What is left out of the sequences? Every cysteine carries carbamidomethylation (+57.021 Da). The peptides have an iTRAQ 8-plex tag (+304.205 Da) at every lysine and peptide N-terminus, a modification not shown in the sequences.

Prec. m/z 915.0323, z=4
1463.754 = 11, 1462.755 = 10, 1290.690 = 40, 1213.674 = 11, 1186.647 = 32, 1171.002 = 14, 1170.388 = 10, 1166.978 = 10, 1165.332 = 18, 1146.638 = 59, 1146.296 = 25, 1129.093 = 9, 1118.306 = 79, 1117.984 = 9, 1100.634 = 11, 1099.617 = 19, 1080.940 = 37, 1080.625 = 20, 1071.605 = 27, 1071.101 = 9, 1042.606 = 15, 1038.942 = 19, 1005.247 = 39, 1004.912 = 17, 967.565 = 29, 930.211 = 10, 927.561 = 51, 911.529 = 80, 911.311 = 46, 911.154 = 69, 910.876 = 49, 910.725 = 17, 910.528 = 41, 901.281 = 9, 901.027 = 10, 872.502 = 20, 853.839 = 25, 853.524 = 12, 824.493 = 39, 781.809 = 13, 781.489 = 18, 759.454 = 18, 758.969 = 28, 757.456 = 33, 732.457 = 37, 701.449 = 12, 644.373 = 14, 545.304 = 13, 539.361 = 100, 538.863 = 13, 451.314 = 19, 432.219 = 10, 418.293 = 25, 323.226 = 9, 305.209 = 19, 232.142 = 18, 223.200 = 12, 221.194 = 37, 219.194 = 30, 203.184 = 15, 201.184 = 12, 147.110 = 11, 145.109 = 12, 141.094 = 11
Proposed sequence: INIKPQVDKFVFESGN[Deamidated]GIIVLAEGR
Probability correct: 0.98
Modified residues: deamidation on N16
Elemental formula: C146[13C]21H274N41[15N]3O46
Calculated monoisotopic mass: 3656.1069 Da
Backbone bonds with an ion: 16 of 24
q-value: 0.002
Species: Phaeodactylum tricornutum
Explained peaks: 539.361 b4^2+, 927.561 y9, 910.876 b16^3+, 910.528 parent-18^4+, 1290.690 y21^2+, 824.493 b13^3+, 1005.247 b19^3+, 732.457 b11^3+, 757.456 y7, 1186.647 y12, 967.565 b18^3+, 758.969 b8^2+, 418.293 b1, 1080.625 y24^3+, 872.502 b15^3+, 1099.617 y11, 781.489 b12^3+, 232.142 y2, 1004.912 y22^3+, 1042.606 y10, 644.373 y6, 545.304 y5, 853.524 b14^3+, 701.449 b7^2+, 1463.754 y14 13C, 432.219 y4, 1462.755 y14, 1071.101 y17^2+

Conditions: The biological source of the sample is Phaeodactylum tricornutum. Experimental condition: material: cells. The enzyme used for digestion was trypsin. Spectra were acquired on LTQ Orbitrap Velos.